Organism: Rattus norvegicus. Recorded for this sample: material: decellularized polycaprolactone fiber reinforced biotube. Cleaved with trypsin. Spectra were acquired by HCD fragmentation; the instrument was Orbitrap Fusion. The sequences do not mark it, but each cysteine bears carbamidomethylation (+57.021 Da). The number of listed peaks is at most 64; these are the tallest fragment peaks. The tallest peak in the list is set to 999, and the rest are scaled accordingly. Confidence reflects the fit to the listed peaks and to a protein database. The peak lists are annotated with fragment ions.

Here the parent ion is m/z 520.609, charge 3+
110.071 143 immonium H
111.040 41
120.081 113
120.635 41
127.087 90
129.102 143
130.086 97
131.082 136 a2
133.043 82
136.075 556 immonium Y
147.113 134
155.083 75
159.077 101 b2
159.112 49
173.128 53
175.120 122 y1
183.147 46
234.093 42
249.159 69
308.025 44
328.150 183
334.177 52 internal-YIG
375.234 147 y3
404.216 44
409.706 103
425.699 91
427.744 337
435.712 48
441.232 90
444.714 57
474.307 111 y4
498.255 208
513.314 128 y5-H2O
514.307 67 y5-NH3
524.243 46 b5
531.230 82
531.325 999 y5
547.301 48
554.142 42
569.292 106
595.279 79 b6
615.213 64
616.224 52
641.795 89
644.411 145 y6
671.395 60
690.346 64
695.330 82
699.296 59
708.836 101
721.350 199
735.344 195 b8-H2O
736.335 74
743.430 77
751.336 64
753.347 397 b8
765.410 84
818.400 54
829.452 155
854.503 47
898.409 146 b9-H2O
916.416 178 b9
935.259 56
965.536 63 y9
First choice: SAVEHAGTYIGVSLR
Certainty: very strong
Also possible: none found
Modified residues: none
Molecular formula: C68H110N20O22
Theoretical neutral mass: 1558.8104 Da
Matched intensity: 49%
Backbone bonds with an ion: 9 of 14
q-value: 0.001
Protein match: DnaJ heat shock protein family (Hsp40) member C13 (Dnajc13, A0A8I6AFJ7)
Species: Rattus norvegicus
Order not shown by the fragments: S1-A2, V3-H5, G7-T8, S13-L14